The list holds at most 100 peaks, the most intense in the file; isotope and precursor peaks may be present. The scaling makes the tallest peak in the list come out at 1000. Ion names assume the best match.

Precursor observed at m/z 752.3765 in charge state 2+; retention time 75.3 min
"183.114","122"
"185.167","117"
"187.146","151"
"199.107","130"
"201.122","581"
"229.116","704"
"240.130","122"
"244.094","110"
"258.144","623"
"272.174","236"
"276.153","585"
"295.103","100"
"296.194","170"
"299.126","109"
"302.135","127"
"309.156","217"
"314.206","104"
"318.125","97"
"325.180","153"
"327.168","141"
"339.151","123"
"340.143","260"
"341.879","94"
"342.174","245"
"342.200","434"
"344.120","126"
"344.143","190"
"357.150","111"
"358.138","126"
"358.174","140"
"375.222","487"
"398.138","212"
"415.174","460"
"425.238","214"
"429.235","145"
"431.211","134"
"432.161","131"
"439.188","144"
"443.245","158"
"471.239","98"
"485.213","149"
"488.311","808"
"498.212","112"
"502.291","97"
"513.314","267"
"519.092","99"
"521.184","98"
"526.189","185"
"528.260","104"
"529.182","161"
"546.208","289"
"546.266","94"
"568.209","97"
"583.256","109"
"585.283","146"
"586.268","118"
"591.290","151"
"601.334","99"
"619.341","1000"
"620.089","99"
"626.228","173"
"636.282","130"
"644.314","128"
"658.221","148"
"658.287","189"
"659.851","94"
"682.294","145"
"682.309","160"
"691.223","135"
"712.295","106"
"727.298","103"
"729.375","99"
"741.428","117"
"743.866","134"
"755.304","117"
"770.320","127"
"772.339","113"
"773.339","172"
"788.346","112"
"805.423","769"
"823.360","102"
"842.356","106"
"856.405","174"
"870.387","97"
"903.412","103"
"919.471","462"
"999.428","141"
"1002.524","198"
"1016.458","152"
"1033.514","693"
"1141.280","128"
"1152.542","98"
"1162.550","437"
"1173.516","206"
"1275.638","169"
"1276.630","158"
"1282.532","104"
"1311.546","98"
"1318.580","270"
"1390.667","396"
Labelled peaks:
276.153 → y2+ +EK
375.222 → y3+ +V
488.311 → y4+ +L
619.341 → y5+ +M
805.423 → y6+ +W
919.471 → y7+ +N
1033.514 → y8+ +N
1162.550 → y9+ +E
1275.638 → y10+ +L
1390.667 → y11+ +D
229.116 → b2+ +LD
342.200 → b3+ +L
471.239 → b4+ +E
585.283 → b5+ +N
1016.458 → b8+ +NWM
258.144 → y2-H2O+
601.334 → y5-H2O+
682.309 → b6-NH3+
999.428 → b8-NH3+
201.122 → a2+
314.206 → a3+
443.245 → a4+
743.866 → precursor-NH3++
318.125 → internal-WM
415.174 → internal-NNW
431.211 → internal-WML
546.208 → internal-NNWM
Best candidate: LDLENNWMLVEK, probability 99%
Mods: none | Chemical formula: C67H106N16O21S | Calculated mass: 1502.7439 Da | Error: -3.6 ppm | Intensity explained: 50% | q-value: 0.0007 | Precursor neutral mass: 1502.738 Da | Termini: one end was not made by the enzyme

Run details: Species: Rattus norvegicus. Digestion: trypsin. The measurements were made on impact II.